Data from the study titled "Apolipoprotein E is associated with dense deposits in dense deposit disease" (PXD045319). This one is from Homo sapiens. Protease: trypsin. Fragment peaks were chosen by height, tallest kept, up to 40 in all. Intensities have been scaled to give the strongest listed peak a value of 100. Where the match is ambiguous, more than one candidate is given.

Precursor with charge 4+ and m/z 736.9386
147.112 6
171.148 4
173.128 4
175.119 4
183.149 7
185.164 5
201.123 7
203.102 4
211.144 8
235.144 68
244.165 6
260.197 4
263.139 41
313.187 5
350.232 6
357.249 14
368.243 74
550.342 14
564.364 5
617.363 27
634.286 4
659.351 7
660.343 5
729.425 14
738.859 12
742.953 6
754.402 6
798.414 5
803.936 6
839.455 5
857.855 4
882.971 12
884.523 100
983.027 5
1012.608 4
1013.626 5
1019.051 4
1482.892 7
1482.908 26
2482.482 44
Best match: YVLSPYKLNLVATPLFLKPGIPYPIK
Certainty: 90%
Theoretical neutral mass: 2943.7242 Da | Precursor mass error: +0.4 ppm | Matched intensity: 62% | Taxon: Homo sapiens | Measured neutral mass: 2943.725 Da | Residues the ladder does not order: Y1-V2, L3-S4, P5-T13, P14-K18, P19-I21, P22-Y23
Fragment assignments: y1 (147.112) | int(LS-CO) (173.128) | int(PL-CO) (183.149) | int(LS) (201.123) | int(PL) (211.144) | a2 (235.144) | y2 (260.197) | b2 (263.139) | y3 (357.249) | y5 (617.363) | int(PYKLNL) (729.425) | y8 (884.523) | y13 (1482.908) | y22 (2482.482)